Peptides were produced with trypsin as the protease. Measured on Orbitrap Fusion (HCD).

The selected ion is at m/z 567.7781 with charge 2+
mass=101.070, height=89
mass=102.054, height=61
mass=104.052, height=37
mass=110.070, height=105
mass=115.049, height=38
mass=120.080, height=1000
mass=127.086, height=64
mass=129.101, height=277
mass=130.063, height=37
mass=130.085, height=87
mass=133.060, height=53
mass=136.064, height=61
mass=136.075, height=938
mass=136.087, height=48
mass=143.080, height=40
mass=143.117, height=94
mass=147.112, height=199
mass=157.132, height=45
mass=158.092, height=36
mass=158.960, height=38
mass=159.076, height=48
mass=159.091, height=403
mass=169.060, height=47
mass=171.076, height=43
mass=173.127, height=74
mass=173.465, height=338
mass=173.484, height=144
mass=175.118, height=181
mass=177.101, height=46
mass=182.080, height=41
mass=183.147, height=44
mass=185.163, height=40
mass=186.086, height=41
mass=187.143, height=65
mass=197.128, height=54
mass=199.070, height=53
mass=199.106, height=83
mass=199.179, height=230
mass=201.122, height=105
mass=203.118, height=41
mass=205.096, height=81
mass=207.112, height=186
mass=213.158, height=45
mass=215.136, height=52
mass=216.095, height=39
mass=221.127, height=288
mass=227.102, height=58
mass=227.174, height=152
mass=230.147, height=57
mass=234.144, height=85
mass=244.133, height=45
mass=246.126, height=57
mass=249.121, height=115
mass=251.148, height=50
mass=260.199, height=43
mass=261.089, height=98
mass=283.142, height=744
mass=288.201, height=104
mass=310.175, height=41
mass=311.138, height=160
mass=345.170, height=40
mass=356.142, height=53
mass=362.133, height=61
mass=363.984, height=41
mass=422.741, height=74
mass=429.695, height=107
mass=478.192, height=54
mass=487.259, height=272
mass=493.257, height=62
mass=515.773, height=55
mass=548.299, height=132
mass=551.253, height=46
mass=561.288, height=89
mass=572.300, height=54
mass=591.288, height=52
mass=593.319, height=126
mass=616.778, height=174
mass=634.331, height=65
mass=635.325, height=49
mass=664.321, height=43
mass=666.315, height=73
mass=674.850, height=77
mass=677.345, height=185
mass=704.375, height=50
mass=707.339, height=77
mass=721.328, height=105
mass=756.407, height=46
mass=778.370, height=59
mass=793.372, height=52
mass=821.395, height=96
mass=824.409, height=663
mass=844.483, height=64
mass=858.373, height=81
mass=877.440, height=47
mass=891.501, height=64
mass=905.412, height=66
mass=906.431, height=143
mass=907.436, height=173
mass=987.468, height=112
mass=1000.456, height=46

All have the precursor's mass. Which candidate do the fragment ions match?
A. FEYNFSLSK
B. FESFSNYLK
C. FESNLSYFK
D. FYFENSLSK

D.

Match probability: 99%
Peak annotations: 102.054 (imm(E)); 120.080 (imm(F)); 129.101 (y1-H2O); 130.085 (y1-NH3); 136.075 (imm(Y)); 147.112 (y1); 234.144 (y2); 283.142 (a2); 311.138 (b2); 478.192 (internal-FENS); 548.299 (y5); 677.345 (y6); 824.409 (y7); 987.468 (y8)